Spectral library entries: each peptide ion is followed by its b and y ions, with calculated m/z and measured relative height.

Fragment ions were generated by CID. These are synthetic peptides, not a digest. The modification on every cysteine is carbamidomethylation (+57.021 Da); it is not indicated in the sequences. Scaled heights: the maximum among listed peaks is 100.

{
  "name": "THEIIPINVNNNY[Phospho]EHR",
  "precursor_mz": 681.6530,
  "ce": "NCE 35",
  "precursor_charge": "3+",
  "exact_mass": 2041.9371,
  "peaks": [[221.114,2,"y3(2+)"],[239.114,22,"b2"],[297.666,1,"b5(2+)"],[312.178,4,"y2"],[342.629,1,"y4(2+)"],[346.192,3,"b6(2+)"],[368.156,17,"b3"],[399.650,3,"y5(2+)"],[441.220,5,"y3"],[456.672,3,"y6(2+)"],[459.756,4,"b8(2+)"],[481.241,14,"b4"],[509.290,4,"b9(2+)"],[513.693,14,"y7(2+)"],[563.227,7,"y8(2+)"],[566.311,10,"b10(2+)"],[594.325,25,"b5"],[620.249,13,"y9(2+)"],[691.377,2,"b6"],[725.317,100,"y11(2+)"],[781.859,38,"y12(2+)"],[798.293,9,"y5"],[801.869,2,"b13(2+)"],[804.461,8,"b7"],[838.401,16,"y13(2+)"],[866.391,2,"b14(2+)"],[902.923,83,"y14(2+)"],[912.336,12,"y6"],[918.504,12,"b8"],[934.920,5,"b15(2+)"],[971.452,2,"y15(2+)"],[1017.573,3,"b9"],[1026.379,15,"y7"],[1125.447,3,"y8"],[1239.490,3,"y9"],[1449.627,2,"y11"]]
}

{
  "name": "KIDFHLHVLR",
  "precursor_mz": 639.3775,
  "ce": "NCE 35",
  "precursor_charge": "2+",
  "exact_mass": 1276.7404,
  "peaks": [[242.186,3,"b2"],[288.203,12,"y2"],[357.213,23,"b3"],[387.271,29,"y3"],[446.245,1,"b7(2+)"],[461.275,35,"y7(2+)"],[495.780,3,"b8(2+)"],[504.282,10,"b4"],[518.788,69,"y8(2+)"],[524.330,83,"y4"],[552.322,6,"b9(2+)"],[575.330,100,"y9(2+)"],[754.425,35,"b6"],[774.473,70,"y6"],[891.484,15,"b7"],[921.542,85,"y7"],[990.552,15,"b8"],[1036.569,59,"y8"],[1103.636,22,"b9"],[1149.653,14,"y9"]]
}

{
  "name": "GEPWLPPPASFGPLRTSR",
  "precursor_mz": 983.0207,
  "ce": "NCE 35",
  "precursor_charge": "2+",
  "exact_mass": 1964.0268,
  "peaks": [[284.124,1,"b3"],[583.287,2,"b5"],[594.828,1,"y11(2+)"],[643.354,3,"y12(2+)"],[691.881,17,"y13(2+)"],[748.423,3,"y14(2+)"],[889.989,100,"y16(2+)"],[945.483,2,"b9"],[1285.701,3,"y12"],[1382.754,14,"y13"]]
}

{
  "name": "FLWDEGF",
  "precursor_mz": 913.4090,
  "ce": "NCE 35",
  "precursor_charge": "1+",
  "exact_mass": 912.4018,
  "peaks": [[261.160,2,"b2"],[352.150,2,"y3"],[447.239,21,"b3"],[467.177,8,"y4"],[562.266,47,"b4"],[653.257,70,"y5"],[691.309,100,"b5"],[748.330,72,"b6"],[766.341,7,"y6"]]
}

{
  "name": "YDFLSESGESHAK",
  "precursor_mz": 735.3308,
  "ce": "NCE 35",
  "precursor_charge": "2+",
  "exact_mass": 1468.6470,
  "peaks": [[279.098,10,"b2"],[355.209,3,"y3"],[426.166,29,"b3"],[442.241,11,"y4"],[466.209,3,"y9(2+)"],[522.751,4,"y10(2+)"],[539.250,7,"b4"],[571.283,4,"y5"],[596.286,40,"y11(2+)"],[626.282,5,"b5"],[628.305,21,"y6"],[653.799,7,"y12(2+)"],[715.337,38,"y7"],[755.325,3,"b6"],[842.357,3,"b7"],[844.380,29,"y8"],[931.412,100,"y9"],[1028.421,3,"b9"],[1044.496,23,"y10"],[1115.453,1,"b10"],[1191.564,6,"y11"],[1252.512,4,"b11"],[1323.549,6,"b12"]]
}

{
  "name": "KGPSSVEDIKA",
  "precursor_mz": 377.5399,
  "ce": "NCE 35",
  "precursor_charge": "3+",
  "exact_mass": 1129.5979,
  "peaks": [[185.608,2,"b4(2+)"],[218.150,14,"y2"],[223.634,10,"y4(2+)"],[229.124,5,"b5(2+)"],[278.658,49,"b6(2+)"],[288.155,35,"y5(2+)"],[331.234,14,"y3"],[337.690,14,"y6(2+)"],[343.179,79,"b7(2+)"],[370.208,2,"b4"],[400.693,16,"b8(2+)"],[446.261,89,"y4"],[457.241,46,"b5"],[473.248,3,"y9(2+)"],[521.282,43,"b10(2+)"],[556.309,54,"b6"],[575.304,100,"y5"],[685.352,5,"b7"],[913.463,3,"b9"]]
}

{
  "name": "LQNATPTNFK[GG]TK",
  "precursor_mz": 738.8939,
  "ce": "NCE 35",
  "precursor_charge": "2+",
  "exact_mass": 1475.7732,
  "peaks": [[242.150,6,"b2"],[356.193,9,"b3"],[427.230,5,"b4"],[475.259,2,"y7(2+)"],[490.298,3,"y3"],[525.783,4,"y8(2+)"],[528.278,10,"b5"],[615.317,2,"b10(2+)"],[618.323,10,"y10(2+)"],[637.367,5,"y4"],[665.841,6,"b11(2+)"],[682.352,5,"y11(2+)"],[726.378,2,"b7"],[751.410,3,"y5"],[852.457,1,"y6"],[949.510,100,"y7"],[987.489,4,"b9"],[1050.558,28,"y8"],[1121.595,9,"y9"],[1229.627,2,"b10"],[1235.638,17,"y10"],[1330.675,3,"b11"]]
}

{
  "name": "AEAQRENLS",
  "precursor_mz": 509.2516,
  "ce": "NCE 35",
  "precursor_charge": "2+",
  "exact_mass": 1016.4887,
  "peaks": [[201.087,8,"b2"],[219.134,3,"y2"],[272.124,2,"b3"],[400.183,7,"b4"],[409.212,7,"y7(2+)"],[456.730,100,"b8(2+)"],[473.733,5,"y8(2+)"],[556.284,3,"b5"],[618.321,4,"y5"],[685.326,4,"b6"],[746.379,3,"y6"],[799.369,8,"b7"],[817.416,12,"y7"],[912.453,2,"b8"]]
}

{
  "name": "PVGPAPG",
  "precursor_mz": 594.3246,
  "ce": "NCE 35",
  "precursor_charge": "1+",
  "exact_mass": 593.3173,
  "peaks": [[173.092,11,"y2"],[197.128,2,"b2"],[244.129,3,"y3"],[254.150,4,"b3"],[341.182,10,"y4"],[351.203,2,"b4"],[398.203,33,"y5"],[422.240,100,"b5"],[497.272,7,"y6"],[519.293,6,"b6"]]
}

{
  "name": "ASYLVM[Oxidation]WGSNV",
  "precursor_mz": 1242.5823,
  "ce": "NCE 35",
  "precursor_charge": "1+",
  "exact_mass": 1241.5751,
  "peaks": [[534.292,6,"b5"],[562.262,13,"y5"],[681.328,31,"b6"],[709.297,85,"y6"],[808.366,18,"y7"],[867.407,77,"b7"],[921.450,17,"y8"],[924.428,48,"b8"],[1011.460,49,"b9"],[1084.513,29,"y9"],[1125.503,100,"b10"],[1171.545,1,"y10"]]
}